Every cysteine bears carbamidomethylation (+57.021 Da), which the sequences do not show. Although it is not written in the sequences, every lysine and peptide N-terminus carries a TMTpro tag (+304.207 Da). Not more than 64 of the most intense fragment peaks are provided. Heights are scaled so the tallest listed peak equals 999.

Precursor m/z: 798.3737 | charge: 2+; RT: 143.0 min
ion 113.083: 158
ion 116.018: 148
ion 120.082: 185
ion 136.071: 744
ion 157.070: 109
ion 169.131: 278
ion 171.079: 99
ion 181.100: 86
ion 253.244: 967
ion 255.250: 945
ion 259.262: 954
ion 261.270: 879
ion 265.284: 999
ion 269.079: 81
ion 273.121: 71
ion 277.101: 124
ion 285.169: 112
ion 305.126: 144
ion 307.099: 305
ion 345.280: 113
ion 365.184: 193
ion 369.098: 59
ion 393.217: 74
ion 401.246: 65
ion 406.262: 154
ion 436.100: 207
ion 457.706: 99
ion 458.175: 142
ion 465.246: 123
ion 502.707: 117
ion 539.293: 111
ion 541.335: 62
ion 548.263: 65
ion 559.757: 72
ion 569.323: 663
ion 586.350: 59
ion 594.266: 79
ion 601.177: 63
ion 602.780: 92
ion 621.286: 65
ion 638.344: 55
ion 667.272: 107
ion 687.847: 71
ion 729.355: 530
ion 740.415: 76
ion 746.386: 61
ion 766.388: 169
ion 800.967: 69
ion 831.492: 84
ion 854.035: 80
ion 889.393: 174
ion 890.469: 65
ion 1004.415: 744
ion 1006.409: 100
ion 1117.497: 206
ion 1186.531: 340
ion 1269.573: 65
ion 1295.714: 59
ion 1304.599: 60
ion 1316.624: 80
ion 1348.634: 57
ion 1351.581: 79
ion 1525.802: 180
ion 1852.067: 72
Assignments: 1004.42 b5+ | 569.32 b2+ | 729.36 b3+ | 1186.53 b7-H2O+ | 1117.50 b6+ | 889.39 b4+ | 406.26 b1+ | 541.34 a2+
Possible sequences:
1) TYCCDLSM[Oxidation]LI | secure, 99%
PTMs: oxidation on M8
Chemical formula: C61[13C]7H111N13[15N]2O22S3
Matched intensity: 21%
Cleavages seen: 6 of 9
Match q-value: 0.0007
Source protein: Mitochondrial carrier homolog 2 (Mtch2, A0A8C2N3N0)
Position in protein: 294-303
Organism: Cricetulus griseus

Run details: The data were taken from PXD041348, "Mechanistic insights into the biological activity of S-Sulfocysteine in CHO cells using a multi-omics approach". Source species: Cricetulus griseus. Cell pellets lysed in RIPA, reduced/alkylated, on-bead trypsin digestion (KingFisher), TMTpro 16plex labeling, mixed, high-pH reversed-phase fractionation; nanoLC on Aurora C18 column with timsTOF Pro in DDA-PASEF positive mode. Sample details: run type: fraction series; strain: CHO-K1 GS; material: cells; extract: tryptic peptides, high pH reversed-phase fraction; fraction: fraction 2. The protease used was trypsin. For these measurements the instrument was timsTOF Pro.